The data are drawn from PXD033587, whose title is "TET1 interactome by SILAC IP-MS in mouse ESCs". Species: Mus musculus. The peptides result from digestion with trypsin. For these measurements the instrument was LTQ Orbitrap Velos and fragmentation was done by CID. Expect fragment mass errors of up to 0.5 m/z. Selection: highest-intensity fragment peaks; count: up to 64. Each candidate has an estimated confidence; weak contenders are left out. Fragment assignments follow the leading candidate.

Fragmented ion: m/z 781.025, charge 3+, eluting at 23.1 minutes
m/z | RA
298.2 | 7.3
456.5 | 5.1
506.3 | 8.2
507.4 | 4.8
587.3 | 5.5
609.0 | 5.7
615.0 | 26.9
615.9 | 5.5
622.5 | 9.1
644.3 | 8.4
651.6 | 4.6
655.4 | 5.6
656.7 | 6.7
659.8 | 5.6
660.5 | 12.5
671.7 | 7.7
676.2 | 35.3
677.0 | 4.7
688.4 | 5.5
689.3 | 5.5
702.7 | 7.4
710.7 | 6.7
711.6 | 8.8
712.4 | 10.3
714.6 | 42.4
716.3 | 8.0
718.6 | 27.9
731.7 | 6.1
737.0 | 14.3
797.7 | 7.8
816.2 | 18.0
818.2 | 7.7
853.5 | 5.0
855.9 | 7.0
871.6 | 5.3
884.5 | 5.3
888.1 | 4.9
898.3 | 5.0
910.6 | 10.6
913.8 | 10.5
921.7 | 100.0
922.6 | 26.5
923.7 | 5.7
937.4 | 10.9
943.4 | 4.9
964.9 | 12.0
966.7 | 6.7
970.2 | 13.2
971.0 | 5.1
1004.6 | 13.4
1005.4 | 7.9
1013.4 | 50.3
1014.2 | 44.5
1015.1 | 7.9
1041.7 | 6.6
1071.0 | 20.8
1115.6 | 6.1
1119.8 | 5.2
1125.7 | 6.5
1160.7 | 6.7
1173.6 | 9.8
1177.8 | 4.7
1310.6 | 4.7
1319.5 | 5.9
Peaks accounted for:
y4 506.3
y6 718.6
y10 1173.6
y12(2+) 688.4
y15(2+) 816.2
y17(2+) 921.7
y17(3+) 615.0
y18(2+) 964.9
y19(2+) 1013.4
y19(3+) 676.2
y20(2+) 1071.0
y20(3+) 714.6
b7 711.6
b10 966.7
b14(2+) 710.7
y19-H2O(2+) 1004.6
b3-H2O 298.2
Best hit: LSDPSPNPTGSDHNGFPDSSFR(+10.01)
Estimated probability: 0.99
PTMs: a heavy SILAC label on R22 | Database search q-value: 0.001 | Precursor neutral mass: 2340.053 Da